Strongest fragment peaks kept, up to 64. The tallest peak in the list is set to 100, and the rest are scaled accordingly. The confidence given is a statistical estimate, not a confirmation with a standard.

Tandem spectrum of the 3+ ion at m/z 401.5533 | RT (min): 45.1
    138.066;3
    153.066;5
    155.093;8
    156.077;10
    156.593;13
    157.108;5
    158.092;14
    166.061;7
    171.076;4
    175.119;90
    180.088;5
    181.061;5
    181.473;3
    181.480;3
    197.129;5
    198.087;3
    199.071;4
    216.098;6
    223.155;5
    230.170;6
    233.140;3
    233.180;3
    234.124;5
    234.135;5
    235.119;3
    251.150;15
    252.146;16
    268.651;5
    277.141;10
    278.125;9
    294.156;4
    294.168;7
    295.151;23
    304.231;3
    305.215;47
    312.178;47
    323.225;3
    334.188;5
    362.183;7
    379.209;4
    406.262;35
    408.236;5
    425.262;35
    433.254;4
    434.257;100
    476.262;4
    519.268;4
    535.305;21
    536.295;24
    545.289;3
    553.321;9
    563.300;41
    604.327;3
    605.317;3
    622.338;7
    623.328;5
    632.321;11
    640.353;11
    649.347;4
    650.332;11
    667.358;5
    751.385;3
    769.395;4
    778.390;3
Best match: (+304.21)-EESQLHR
ID confidence: 99%
Calculated monoisotopic mass: 1201.6376 Da
Mass error: +0.4 ppm
Bond coverage: 6 of 6
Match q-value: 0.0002
Order not shown by the fragments: none
Peak annotations: 156.593 is y2^2 | 157.108 is y1-H2O | 158.092 is y1-NH3 | 175.119 is y1 | 198.087 is int SQ-H2O | 216.098 is int SQ | 223.155 is int LH-CO | 251.150 is int LH | 268.651 is y4-NH3^2 | 294.168 is y2-H2O | 295.151 is y2-NH3 | 305.215 is whole tag | 312.178 is y2 | 379.209 is int QLH | 406.262 is a1 | 408.236 is y3-NH3 | 425.262 is y3 | 434.257 is b1 | 535.305 is a2 | 536.295 is y4-NH3 | 545.289 is b2-H2O | 553.321 is y4 | 563.300 is b2 | 622.338 is a3 | 623.328 is y5-NH3 | 632.321 is b3-H2O | 640.353 is y5 | 650.332 is b3 | 751.385 is y6-H2O | 769.395 is y6 | 778.390 is b4

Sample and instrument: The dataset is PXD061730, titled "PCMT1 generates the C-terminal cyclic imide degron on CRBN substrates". The study covers Homo sapiens and Mus musculus. Recorded for this sample: run type: fraction series; material: hippocampus; tmt channels: wild type and Crbn knockout mice (4 each); fraction: 4. The peptides result from digestion with trypsin. Instrument used: Orbitrap Eclipse. Fragmentation used: HCD.